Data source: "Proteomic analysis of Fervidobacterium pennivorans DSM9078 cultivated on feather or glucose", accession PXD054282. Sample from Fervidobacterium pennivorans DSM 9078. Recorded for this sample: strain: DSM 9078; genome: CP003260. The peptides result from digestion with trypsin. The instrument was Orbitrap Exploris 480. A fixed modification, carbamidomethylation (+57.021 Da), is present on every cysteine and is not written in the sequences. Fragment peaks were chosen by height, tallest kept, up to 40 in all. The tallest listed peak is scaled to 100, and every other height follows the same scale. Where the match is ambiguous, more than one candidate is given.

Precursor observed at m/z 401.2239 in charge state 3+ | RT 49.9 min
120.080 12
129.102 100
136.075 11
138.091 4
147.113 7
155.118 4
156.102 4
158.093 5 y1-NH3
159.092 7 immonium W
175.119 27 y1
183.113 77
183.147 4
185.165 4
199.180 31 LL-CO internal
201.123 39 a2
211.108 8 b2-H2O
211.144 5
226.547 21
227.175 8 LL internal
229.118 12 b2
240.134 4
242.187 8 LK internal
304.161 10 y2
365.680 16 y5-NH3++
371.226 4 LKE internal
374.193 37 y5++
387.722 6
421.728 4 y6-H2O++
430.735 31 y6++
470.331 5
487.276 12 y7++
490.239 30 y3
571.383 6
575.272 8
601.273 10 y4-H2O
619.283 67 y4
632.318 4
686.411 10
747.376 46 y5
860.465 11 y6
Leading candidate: EVLLKEWER
Conf.: 99%
Share of listed intensity explained: 59%
Bonds covered: 7 of 8
Source protein: Serine hydroxymethyltransferase (glyA, H9UAC1)
Location: 14-22
Species: Fervidobacterium pennivorans
Observed mass: 1200.650 Da
Cleavage: one end was not made by the enzyme
Residues whose order the peaks leave open: E1-V2